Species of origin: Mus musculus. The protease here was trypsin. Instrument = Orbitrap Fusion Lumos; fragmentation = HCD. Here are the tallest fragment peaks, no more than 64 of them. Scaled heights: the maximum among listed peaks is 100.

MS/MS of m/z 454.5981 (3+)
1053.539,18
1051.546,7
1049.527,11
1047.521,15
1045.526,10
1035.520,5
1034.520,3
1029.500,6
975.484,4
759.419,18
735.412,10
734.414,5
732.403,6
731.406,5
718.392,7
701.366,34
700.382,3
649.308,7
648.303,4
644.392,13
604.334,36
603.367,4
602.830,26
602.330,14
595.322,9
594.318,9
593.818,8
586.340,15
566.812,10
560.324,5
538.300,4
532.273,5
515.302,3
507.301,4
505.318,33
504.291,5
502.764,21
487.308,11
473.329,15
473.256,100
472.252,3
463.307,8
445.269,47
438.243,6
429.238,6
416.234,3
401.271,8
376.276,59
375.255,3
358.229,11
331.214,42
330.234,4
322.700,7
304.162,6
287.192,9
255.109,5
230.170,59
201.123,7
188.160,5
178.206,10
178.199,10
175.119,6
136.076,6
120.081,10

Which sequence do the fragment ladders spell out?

The 3+ precursor ion, m/z 454.5981, has neutral mass 1360.772 Da.

b series, reading in from the N-terminus, initial value a proton (1.007):
b1 287.192: +286.185 = G with the terminal +229.16
b2 358.229: +71.037 = A
b3 473.256: +115.027 = D
b4 586.340: +113.084 = L/I
b5 701.366: +115.026 = D
Interval from the last b ion to the full peptide (MH+ less H2O): 642.40 = an unread stretch

Reading, N- to C-terminus: (+229.16)-GADLD<gap 642.40> (unresolved stretches are given as masses). Each L may be isoleucine.

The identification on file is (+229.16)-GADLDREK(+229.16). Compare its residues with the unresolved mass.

642.40 = REK(+229.16) (calculated 642.402)
Whole peptide: calculated 1360.772 Da, measured 1360.772.

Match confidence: 0.99
Fragment ions:
  230.170 intact tag
  287.192 b1
  322.700 y3-NH3++
  330.234 a2
  331.214 y3++
  358.229 b2
  376.276 y1
  429.238 b6++
  445.269 y5++
  473.256 b3
  487.308 y2-H2O
  505.318 y2
  538.300 y7++
  586.340 b4
  644.392 y3-NH3
  701.366 b5
  759.419 y4-NH3